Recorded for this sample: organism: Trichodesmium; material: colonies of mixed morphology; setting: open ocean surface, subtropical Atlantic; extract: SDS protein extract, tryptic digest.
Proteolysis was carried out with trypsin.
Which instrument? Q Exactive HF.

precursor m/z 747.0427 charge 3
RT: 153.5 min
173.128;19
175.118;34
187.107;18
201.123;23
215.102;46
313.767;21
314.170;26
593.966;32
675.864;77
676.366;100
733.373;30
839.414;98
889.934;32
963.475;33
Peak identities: [(175.118, "y1+ +R"), (675.864, "y12++"), (733.373, "y13++ +D"), (839.414, "y15++ +PD"), (889.934, "y16++ +T"), (963.475, "y17++ +F"), (215.102, "b2+ +VD"), (314.170, "b3+ +V"), (187.107, "a2+"), (676.366, "y12++ 13C")]
Proposed peptide: VDVFTPDDHVGDVIGDLNRR [90%]
Modifications: none
Chemical formula: C96H151N29O33
Calculated monoisotopic mass: 2238.1029 Da
Precursor mass error: +1.5 ppm
Share of listed intensity explained: 84%
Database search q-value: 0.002
Observed mass: 2238.106 Da
Order not shown by the fragments: V1-D2, P6-D7, H9-R19